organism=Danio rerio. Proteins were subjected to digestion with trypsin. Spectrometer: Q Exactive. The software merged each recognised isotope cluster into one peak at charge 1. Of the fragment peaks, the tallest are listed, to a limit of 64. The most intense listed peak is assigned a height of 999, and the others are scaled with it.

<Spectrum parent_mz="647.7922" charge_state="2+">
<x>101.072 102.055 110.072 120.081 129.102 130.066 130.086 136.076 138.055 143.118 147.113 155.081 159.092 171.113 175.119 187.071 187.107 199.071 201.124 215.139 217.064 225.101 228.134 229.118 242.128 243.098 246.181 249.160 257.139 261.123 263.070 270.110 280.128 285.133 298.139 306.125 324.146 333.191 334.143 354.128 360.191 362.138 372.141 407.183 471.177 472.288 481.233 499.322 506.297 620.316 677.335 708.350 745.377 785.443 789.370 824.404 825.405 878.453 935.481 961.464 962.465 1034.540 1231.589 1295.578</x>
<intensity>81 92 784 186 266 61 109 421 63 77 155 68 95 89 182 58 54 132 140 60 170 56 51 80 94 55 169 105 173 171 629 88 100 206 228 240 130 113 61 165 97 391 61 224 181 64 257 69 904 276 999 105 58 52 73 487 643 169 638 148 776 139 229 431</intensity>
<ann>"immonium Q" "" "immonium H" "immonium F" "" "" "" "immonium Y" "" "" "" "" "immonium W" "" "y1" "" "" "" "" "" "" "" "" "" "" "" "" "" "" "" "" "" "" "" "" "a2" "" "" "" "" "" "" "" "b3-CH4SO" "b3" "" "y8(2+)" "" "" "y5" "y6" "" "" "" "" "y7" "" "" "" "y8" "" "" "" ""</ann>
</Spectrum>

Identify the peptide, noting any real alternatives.
M(ox)WHFGPGQYR (99%)

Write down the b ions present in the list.
b3.

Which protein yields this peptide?
Crystallin, gamma M2d6 (crygm2d6, A0A8M1MZY8), residues 145 to 154; it is shared, with other genes numbering 10.

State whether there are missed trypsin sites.
Zero missed sites.

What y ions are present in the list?
y1, y5, y6, y7 and y8.